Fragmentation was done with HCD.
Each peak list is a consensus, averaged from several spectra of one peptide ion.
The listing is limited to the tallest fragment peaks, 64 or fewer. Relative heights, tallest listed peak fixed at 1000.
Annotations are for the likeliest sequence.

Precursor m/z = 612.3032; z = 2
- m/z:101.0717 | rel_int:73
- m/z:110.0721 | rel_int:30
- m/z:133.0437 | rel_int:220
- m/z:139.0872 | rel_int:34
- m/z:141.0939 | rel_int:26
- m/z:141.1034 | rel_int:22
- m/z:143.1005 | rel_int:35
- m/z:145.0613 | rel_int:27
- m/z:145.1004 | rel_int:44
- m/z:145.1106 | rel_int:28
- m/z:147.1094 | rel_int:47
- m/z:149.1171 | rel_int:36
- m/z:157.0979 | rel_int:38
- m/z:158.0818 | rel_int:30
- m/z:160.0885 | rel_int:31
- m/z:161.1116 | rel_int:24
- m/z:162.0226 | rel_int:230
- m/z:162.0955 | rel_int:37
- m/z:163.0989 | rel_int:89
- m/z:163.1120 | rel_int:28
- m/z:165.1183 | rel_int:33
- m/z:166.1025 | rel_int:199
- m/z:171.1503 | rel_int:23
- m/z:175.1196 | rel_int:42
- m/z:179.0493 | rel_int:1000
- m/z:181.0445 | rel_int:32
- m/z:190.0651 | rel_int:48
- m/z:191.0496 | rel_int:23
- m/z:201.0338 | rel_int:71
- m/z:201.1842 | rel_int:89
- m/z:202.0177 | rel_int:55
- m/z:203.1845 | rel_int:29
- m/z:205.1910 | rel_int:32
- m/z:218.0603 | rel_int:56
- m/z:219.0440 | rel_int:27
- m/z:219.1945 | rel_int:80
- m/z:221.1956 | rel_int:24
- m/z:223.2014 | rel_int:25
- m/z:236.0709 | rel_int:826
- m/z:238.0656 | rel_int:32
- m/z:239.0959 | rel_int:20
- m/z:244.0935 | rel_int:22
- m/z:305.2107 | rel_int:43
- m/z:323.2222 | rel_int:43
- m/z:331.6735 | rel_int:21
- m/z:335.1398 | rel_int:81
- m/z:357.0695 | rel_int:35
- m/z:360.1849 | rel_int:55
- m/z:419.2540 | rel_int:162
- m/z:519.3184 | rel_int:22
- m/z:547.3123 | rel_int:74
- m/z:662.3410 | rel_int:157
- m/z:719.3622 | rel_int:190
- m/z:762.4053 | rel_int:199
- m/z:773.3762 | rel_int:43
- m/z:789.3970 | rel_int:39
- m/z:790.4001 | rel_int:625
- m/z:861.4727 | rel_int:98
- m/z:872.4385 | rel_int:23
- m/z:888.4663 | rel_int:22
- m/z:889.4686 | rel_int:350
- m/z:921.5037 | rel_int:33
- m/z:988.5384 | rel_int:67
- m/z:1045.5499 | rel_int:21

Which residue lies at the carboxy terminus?
Cysteine (C)

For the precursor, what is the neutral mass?
Computed: 1222.592 Da. Method: (m/z − 1.00728) × 2.

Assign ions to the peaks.
101.0717 → immonium Q
133.0437 → immonium C(cam)
157.0979 → internal VG
179.0493 → y1
218.0603 → y2-H2O
236.0709 → y2
244.0935 → internal QD
305.2107 → tag ion
335.1398 → y3
419.2540 → b1
519.3184 → a2
547.3123 → b2
662.3410 → b3
719.3622 → b4
762.4053 → a5
773.3762 → b5-NH3
790.4001 → b5
861.4727 → a6
872.4385 → b6-NH3
889.4686 → b6
988.5384 → b7
1045.5499 → b8

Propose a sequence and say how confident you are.
(+304.21)-NQDGAVVGC(+57.02)
Confidence in the match: 99%